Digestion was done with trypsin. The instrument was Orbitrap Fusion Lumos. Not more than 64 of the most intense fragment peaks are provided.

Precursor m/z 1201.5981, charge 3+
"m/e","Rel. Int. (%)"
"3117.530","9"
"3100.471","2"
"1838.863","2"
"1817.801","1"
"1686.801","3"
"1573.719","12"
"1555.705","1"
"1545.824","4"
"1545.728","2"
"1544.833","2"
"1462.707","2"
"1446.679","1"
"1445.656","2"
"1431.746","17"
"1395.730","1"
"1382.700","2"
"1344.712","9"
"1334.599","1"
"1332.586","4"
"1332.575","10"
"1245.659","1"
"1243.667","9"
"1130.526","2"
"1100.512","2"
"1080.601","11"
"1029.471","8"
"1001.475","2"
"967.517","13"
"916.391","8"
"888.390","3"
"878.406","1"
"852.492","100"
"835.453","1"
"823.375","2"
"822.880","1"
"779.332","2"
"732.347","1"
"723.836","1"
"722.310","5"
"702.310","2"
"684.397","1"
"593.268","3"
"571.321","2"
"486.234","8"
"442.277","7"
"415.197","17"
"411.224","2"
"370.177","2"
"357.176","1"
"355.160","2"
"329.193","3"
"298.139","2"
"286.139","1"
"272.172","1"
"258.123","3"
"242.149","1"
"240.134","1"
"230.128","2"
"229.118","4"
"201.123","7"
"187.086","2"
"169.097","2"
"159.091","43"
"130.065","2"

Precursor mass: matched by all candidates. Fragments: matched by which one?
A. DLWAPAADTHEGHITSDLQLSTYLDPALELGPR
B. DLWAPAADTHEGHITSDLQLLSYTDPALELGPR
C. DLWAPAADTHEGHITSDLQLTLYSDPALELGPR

Best fit: A

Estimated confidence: 0.99
Ion assignments: 852.492 is y8, 159.091 is immonium W, 415.197 is b3, 1431.746 is y13, 967.517 is y9, 1080.601 is y10, 1344.712 is y12, 3117.530 is y29, 1243.667 is y11, 486.234 is b4, 201.123 is a2, 442.277 is y4, 229.118 is b2, 1545.824 is y14 13C, 258.123 is internal WA, 593.268 is internal PAADTH, 329.193 is y3, 1544.833 is y14, 230.128 is internal WA-CO, 355.160 is internal PAAD, 571.321 is y5, 169.097 is internal AP, 411.224 is internal PALE, 240.134 is internal APA, 242.149 is internal LQ, 1817.801 is b17, 272.172 is y2, 357.176 is internal DLQ, 684.397 is y6